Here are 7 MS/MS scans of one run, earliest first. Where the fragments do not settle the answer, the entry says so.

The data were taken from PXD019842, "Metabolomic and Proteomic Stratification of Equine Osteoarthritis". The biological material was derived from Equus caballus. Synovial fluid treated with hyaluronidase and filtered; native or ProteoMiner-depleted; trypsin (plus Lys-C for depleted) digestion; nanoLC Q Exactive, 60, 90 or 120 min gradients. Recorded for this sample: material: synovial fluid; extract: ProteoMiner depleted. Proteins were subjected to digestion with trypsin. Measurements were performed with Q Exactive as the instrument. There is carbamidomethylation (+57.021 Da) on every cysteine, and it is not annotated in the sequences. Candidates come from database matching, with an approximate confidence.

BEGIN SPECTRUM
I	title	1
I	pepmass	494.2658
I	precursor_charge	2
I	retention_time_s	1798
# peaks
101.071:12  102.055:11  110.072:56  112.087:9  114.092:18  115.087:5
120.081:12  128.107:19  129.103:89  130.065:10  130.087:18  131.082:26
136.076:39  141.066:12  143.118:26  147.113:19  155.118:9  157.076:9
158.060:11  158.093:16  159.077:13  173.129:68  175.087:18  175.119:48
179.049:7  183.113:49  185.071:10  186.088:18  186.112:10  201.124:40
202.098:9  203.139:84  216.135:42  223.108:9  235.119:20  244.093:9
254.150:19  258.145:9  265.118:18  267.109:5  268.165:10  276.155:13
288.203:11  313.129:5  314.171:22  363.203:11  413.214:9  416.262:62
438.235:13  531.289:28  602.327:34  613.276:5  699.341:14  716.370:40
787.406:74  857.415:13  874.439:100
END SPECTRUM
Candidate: no confident match

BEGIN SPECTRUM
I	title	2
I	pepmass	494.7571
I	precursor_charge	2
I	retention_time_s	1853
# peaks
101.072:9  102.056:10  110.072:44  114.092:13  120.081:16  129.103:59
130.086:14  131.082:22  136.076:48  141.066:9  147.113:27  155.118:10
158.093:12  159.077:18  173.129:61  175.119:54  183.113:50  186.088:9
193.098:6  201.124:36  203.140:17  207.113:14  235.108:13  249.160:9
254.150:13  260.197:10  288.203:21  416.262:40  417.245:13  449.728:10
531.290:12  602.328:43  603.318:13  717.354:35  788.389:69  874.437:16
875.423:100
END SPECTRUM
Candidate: ISANADELR - 0.99
Marked peaks: imm(E) at 102.056, int SA-CO at 131.082, int SA-H2O at 141.066, y1-NH3 at 158.093, int SA at 159.077, a2 at 173.129, y1 at 175.119, b2-H2O at 183.113, int AN at 186.088, b2 at 201.124, b3-H2O at 254.150, y2 at 288.203, y3 at 417.245, y6 at 717.354, y7 at 788.389, y8 at 875.423

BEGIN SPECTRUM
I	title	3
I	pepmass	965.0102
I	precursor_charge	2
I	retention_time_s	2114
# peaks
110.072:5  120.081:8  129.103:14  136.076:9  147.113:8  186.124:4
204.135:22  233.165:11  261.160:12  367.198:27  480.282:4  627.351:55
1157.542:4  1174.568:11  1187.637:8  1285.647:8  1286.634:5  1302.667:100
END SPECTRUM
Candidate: KGDAFVLDIDLDFFSVK - 0.90
Marked peaks: imm(F) at 120.081, y1-H2O at 129.103, y1 at 147.113, b2 at 186.124, y4 at 480.282, y5 at 627.351, b11 at 1187.637, b12-NH3 at 1285.647, b12 at 1302.667

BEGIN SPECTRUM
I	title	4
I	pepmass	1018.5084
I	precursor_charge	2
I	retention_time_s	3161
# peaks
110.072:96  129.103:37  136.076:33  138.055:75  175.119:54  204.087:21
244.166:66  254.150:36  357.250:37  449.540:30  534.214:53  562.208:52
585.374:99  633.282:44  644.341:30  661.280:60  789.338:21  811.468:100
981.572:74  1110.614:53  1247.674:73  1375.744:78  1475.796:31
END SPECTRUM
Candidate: YTCHVQHEGLPEPVTLR - 0.99
Marked peaks: imm(H) at 110.072, imm(Y) at 136.076, y1 at 175.119, a4 at 534.214, b4 at 562.208, y5 at 585.374, a5 at 633.282, b5 at 661.280, b6 at 789.338, y7 at 811.468, y9 at 981.572, y10 at 1110.614, y11 at 1247.674, y12 at 1375.744

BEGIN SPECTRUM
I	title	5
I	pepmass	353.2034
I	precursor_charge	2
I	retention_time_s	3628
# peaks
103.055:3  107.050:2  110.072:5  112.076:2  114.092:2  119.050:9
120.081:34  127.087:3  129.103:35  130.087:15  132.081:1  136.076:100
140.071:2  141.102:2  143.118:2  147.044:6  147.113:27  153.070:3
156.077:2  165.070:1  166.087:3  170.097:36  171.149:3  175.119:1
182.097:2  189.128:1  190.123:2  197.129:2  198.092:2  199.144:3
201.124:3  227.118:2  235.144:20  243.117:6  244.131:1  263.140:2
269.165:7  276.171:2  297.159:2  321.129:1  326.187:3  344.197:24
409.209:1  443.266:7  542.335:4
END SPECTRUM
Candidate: no reliable match

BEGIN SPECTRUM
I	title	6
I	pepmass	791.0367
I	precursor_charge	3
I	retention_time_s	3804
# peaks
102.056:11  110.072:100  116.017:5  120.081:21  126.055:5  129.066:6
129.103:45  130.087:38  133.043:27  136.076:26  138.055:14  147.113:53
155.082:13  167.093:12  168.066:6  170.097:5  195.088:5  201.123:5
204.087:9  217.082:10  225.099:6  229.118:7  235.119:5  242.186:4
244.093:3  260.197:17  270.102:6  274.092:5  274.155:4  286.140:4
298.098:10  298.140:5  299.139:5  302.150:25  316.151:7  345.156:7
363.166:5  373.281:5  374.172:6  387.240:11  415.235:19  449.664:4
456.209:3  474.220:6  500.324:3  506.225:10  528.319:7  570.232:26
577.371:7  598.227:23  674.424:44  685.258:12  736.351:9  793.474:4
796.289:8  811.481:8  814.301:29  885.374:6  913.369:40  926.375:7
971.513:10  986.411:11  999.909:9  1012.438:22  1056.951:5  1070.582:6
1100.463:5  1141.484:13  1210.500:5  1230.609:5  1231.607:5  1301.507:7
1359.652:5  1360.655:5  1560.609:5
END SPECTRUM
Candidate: (-17.03)-QEYGHSEVVECVCHPGFLLK - 0.99
Marked peaks: imm(E) at 102.056, imm(H) at 110.072, imm(F) at 120.081, y1-H2O at 129.103, y1-NH3 at 130.087, imm(C(cam)) at 133.043, imm(Y) at 136.076, y1 at 147.113, int PG at 155.082, int GH-CO at 167.093, int GH at 195.088, int EV-CO at 201.123, int SE at 217.082, int HS at 225.099, int EV at 229.118, int HP at 235.119, y2-H2O at 242.186, y2 at 260.197, int CH-CO at 270.102, int CH at 298.098, int SEV-H2O at 298.140, int PGF at 302.150, int SEV at 316.151, y3 at 373.281, int PGFL at 415.235, int PGFLL at 528.319, a5 at 570.232, y5 at 577.371, b5 at 598.227, y6 at 674.424, b6 at 685.258, b7-H2O at 796.289, y7 at 811.481, b7 at 814.301, a8 at 885.374, b8 at 913.369, b16++ at 926.375, y8 at 971.513, b17++ at 999.909, b9 at 1012.438, y9 at 1070.582, b10 at 1141.484, y10 at 1230.609, y10 isotope at 1231.607, b11 at 1301.507, y11 at 1359.652, y11 isotope at 1360.655, b13 at 1560.609

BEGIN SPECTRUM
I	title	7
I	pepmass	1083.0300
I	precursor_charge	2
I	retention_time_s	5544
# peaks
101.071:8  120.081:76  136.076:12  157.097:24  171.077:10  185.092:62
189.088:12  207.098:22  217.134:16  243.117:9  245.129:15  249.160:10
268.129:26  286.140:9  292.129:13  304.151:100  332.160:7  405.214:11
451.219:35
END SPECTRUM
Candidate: IYQGSEADSVFSGFLIFPST - 0.60
Marked peaks: imm(Q) at 101.071, imm(F) at 120.081, imm(Y) at 136.076, int PS-CO at 157.097, int PS at 185.092, y2-H2O at 189.088, y2 at 207.098, int FP-CO at 217.134, int FP at 245.129, a2 at 249.160, y3-H2O at 286.140, int YQ at 292.129, y3 at 304.151, int FPS at 332.160, b3 at 405.214, y4 at 451.219